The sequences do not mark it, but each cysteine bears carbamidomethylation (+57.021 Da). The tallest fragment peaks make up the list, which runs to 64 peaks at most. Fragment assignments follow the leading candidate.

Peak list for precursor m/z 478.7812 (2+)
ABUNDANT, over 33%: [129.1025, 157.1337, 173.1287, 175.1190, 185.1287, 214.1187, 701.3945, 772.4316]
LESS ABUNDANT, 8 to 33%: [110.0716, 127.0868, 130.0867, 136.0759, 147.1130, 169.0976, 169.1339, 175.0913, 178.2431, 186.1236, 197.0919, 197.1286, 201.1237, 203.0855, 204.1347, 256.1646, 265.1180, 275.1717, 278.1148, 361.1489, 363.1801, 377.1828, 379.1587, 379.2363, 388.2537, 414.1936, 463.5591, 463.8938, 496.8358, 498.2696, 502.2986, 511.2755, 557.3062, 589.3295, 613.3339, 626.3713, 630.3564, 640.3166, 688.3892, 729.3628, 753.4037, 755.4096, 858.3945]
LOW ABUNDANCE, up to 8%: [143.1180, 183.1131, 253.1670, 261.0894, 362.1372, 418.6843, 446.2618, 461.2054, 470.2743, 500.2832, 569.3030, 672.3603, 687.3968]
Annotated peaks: [(157.1337, "a2"), (772.4316, "y8"), (129.1025, "y1-H2O"), (185.1287, "b2"), (701.3945, "y7"), (147.1130, "y1"), (755.4096, "y8-NH3"), (630.3564, "y6"), (130.0867, "y1-NH3"), (502.2986, "y5"), (204.1347, "y2"), (275.1717, "y3"), (256.1646, "b3"), (186.1236, "y2-H2O"), (388.2537, "y4"), (613.3339, "y6-NH3"), (569.3030, "b6")]
Candidate: ALAAQNLAGK (99%)
Formula: C41H73N13O13 | Precursor error: +2.9 ppm | Share of listed intensity explained: 43% | Taxon: Moorella thermoacetica | Observed mass: 955.548 Da | Specificity: one end was not made by the enzyme | Stretches of unproven order: A1-L2

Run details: Source organism: Moorella thermoacetica ATCC 39073. Recorded for this sample: strain: ATCC 39073. Peptides were produced with trypsin as the protease. Instrument: Orbitrap Fusion Lumos (fragmentation by HCD).